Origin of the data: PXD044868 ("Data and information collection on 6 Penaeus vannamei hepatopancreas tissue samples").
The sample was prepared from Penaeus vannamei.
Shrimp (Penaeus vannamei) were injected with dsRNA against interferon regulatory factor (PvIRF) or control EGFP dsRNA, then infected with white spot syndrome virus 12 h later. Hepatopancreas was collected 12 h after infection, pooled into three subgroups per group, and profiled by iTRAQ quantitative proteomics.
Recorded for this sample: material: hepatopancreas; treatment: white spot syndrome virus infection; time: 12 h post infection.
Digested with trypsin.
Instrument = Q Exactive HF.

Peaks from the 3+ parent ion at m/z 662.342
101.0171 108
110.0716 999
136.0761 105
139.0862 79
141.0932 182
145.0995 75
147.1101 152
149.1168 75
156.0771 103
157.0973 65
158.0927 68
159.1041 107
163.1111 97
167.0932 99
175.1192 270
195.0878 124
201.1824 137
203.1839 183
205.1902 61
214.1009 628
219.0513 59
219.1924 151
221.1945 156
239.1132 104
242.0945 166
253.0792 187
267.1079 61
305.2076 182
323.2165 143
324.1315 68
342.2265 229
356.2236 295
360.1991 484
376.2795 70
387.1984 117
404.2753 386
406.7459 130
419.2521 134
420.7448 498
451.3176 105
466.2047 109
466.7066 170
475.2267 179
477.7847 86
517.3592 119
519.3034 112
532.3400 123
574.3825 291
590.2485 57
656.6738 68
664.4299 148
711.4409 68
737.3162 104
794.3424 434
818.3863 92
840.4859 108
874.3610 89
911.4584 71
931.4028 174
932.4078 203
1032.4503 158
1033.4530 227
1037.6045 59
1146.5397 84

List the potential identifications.
(+304.21)-VIGHEITHGFDDQGR, probability 99%

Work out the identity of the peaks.
175.12 [y1+], 360.20 [y3+], 475.23 [y4+], 590.25 [y5+], 737.32 [y6+], 794.34 [y7+], 931.40 [y8+], 466.20 [y8++], 1032.45 [y9+], 404.28 [b1+], 517.36 [b2+], 574.38 [b3+], 711.44 [b4+], 356.22 [b4++], 840.49 [b5+], 420.74 [b5++], 158.09 [y1-NH3+], 376.28 [a1+], 656.67 [parent-NH3+++], 167.09 [int GH-CO], 195.09 [int GH], 239.11 [int TH], 267.11 [int HE], 324.13 [int GHE], 110.07 [H immonium], 932.41 [y8+ M+1]

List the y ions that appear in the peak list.
y1, y3, y4, y5, y6, y7, y8 and y9.

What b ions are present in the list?
b1, b2, b3, b4 and b5.

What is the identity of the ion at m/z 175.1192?
m/z 175.1192, ion y1+, the last residue (R), charge 1+.